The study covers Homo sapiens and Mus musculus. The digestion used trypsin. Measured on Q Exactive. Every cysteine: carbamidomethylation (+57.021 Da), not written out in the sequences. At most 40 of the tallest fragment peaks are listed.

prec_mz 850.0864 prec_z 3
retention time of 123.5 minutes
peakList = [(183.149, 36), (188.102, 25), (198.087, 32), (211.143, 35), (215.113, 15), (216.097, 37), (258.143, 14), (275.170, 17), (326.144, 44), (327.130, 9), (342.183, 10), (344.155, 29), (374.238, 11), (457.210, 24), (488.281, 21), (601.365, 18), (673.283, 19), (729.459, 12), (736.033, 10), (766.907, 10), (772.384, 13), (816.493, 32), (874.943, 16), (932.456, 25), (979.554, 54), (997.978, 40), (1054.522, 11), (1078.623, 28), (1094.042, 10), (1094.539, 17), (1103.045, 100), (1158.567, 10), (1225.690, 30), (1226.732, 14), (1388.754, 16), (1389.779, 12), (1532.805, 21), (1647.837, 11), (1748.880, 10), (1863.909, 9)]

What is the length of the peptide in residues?
22 residues in total.

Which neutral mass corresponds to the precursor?
First m/z − 1.00728, then × 3: 2547.237 Da.

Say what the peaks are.
m/z 275.170: y2 +QK
m/z 374.238: y3 +V
m/z 488.281: y4 +N
m/z 601.365: y5 +L
m/z 729.459: y6 +K
m/z 816.493: y7 +S
m/z 979.554: y8 +Y
m/z 1078.623: y9 +V
m/z 1225.690: y10 +F
m/z 1388.754: y11 +Y
m/z 1532.805: y13 +GS
m/z 766.907: y13++
m/z 1647.837: y14 +D
m/z 1748.880: y15 +T
m/z 874.943: y15++
m/z 1863.909: y16 +D
m/z 932.456: y16++
m/z 997.978: y17++ +M
m/z 1054.522: y18++ +I
m/z 1103.045: y19++ +P
m/z 216.097: b2 +NT
m/z 344.155: b3 +Q
m/z 258.143: y2-NH3
m/z 1094.042: y19-H2O++
m/z 1094.539: y19-NH3++
m/z 1158.567: y20-NH3++
m/z 198.087: b2-H2O
m/z 326.144: b3-H2O
m/z 327.130: b3-NH3
m/z 188.102: a2
m/z 183.149: int PI-CO
m/z 211.143: int PI
m/z 342.183: int PIM
m/z 457.210: int PIMD
m/z 673.283: int PIMDTD

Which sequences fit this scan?
NTQPIMDTDGSYFVYSKLNVQK, 0.99

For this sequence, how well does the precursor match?
Using the theoretical m/z of 850.0845, one obtains an error of +2.3 ppm.

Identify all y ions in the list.
y2, y3, y4, y5, y6, y7, y8, y9, y10, y11, y13, y14, y15, y16, y17, y18 and y19.

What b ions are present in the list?
b2 and b3.

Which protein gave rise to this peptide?
Anti-H5N1 hemagglutinin monoclonal anitbody H5M9 heavy chain (U5LP42, Mus musculus), residues 409 to 430; the same sequence is also encoded elsewhere (other genes: 3).